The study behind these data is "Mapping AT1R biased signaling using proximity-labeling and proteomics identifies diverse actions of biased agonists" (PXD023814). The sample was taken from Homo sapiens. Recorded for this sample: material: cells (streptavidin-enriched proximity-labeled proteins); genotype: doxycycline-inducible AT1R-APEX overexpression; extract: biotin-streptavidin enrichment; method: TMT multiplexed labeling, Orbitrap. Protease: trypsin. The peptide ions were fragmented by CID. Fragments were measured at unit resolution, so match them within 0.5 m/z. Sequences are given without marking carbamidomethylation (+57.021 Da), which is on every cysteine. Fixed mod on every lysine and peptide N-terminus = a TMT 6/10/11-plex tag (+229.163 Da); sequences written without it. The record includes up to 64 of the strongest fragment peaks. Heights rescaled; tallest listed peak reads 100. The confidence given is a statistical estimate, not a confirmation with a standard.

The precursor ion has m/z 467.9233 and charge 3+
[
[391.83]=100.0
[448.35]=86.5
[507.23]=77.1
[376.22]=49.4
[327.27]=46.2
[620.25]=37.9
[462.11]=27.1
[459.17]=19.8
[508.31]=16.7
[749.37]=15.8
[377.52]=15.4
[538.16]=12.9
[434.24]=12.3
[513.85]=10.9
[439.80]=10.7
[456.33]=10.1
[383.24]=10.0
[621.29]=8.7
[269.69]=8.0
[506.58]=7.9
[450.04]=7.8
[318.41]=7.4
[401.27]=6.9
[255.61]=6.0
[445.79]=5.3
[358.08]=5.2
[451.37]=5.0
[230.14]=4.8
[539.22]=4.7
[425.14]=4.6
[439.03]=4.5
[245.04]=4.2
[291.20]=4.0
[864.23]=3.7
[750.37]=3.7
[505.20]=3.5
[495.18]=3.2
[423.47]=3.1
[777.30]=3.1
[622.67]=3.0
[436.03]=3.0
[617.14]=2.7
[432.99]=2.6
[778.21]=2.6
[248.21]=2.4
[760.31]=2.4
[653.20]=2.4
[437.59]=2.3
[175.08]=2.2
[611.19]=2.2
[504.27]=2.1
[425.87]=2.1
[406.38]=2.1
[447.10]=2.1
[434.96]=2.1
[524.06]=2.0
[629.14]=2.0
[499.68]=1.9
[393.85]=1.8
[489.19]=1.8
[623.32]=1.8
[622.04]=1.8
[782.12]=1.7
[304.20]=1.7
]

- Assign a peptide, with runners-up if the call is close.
  GNHDELMK - 99%

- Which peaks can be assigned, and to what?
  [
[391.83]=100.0 b5++
[448.35]=86.5 b6++
[507.23]=77.1 y2
[376.22]=49.4 y1
[327.27]=46.2 b4++
[620.25]=37.9 y3
[462.11]=27.1 precursor-H2O+++
[459.17]=19.8 unassigned
[508.31]=16.7 y2 isotope
[749.37]=15.8 y4
[377.52]=15.4 unassigned
[538.16]=12.9 b3
[434.24]=12.3 unassigned
[513.85]=10.9 b7++
[439.80]=10.7 unassigned
[456.33]=10.1 unassigned
[383.24]=10.0 unassigned
[621.29]=8.7 y3 isotope
[269.69]=8.0 unassigned
[506.58]=7.9 unassigned
[450.04]=7.8 unassigned
[318.41]=7.4 unassigned
[401.27]=6.9 b2
[255.61]=6.0 unassigned
[445.79]=5.3 unassigned
[358.08]=5.2 unassigned
[451.37]=5.0 unassigned
[230.14]=4.8 unassigned
[539.22]=4.7 b3 isotope
[425.14]=4.6 unassigned
[439.03]=4.5 unassigned
[245.04]=4.2 unassigned
[291.20]=4.0 unassigned
[864.23]=3.7 unassigned
[750.37]=3.7 y4 isotope
[505.20]=3.5 unassigned
[495.18]=3.2 unassigned
[423.47]=3.1 unassigned
[777.30]=3.1 unassigned
[622.67]=3.0 unassigned
[436.03]=3.0 unassigned
[617.14]=2.7 unassigned
[432.99]=2.6 unassigned
[778.21]=2.6 unassigned
[248.21]=2.4 unassigned
[760.31]=2.4 unassigned
[653.20]=2.4 b4
[437.59]=2.3 unassigned
[175.08]=2.2 unassigned
[611.19]=2.2 unassigned
[504.27]=2.1 unassigned
[425.87]=2.1 unassigned
[406.38]=2.1 unassigned
[447.10]=2.1 unassigned
[434.96]=2.1 unassigned
[524.06]=2.0 unassigned
[629.14]=2.0 unassigned
[499.68]=1.9 unassigned
[393.85]=1.8 unassigned
[489.19]=1.8 unassigned
[623.32]=1.8 unassigned
[622.04]=1.8 unassigned
[782.12]=1.7 unassigned
[304.20]=1.7 unassigned
]